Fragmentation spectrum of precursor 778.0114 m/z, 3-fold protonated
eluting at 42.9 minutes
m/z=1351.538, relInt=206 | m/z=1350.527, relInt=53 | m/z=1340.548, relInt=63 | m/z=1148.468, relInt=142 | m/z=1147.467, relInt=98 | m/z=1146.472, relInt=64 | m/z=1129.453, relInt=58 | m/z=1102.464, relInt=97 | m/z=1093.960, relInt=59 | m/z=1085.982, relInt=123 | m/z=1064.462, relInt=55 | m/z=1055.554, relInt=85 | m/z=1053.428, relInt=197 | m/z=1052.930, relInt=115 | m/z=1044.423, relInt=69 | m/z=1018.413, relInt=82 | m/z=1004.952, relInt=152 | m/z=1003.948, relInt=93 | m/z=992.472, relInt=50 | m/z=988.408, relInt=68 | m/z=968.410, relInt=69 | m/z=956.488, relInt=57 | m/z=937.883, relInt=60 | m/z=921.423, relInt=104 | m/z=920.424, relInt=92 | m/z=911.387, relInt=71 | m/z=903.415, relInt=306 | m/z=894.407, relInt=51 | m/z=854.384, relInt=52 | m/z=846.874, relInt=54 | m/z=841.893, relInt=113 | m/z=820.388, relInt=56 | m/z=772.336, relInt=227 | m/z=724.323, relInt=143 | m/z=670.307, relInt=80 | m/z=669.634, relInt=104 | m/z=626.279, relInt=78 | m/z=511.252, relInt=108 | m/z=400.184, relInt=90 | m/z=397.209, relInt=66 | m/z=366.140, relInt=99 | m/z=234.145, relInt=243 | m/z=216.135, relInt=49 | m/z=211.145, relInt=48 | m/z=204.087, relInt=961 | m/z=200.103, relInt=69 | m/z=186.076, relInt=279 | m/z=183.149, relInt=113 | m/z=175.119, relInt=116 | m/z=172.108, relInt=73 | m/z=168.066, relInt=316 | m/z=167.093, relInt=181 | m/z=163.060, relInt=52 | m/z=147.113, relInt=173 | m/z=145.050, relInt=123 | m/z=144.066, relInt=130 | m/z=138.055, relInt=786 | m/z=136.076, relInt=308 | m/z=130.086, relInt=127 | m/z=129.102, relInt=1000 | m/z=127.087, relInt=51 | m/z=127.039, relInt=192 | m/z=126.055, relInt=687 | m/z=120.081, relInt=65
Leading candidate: KVETNYEQH(+57.02)QNYDDNYSK (highly likely)
Modified residues: carbamidomethylation on H9
Elemental formula: C99H142N28O38
Monoisotopic mass: 2331.0040 Da
Precursor mass error: +3.6 ppm
Precursor neutral mass: 2331.012 Da
Fragment annotation:
  129.10 y1-18
  130.09 y1-17
  136.08 imm(Y)
  147.11 y1
  211.15 b2-17
  216.14 y2-18
  234.15 y2
  397.21 y3
  511.25 y4
  626.28 y5
  772.34 parent-17^3+
  911.39 b14^2+
  937.88 y14^2+
  968.41 b15^2+
  988.41 y15^2+
  992.47 b8
  1018.41 y8
  1044.42 y16-17^2+
  1052.93 y16^2+
  1053.43 y16^2+ isotope
  1093.96 y17-17^2+
  1102.46 y17^2+
  1129.45 y9-17
  1146.47 y9
  1340.55 y10

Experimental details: The sample under study is from Bombyx mori. Recorded for this sample: extract: HILIC glycopeptide enrichment, trypsin in-solution digest. Peptides were generated by digestion with trypsin. Note that the data were acquired on Q Exactive HF with HCD fragmentation.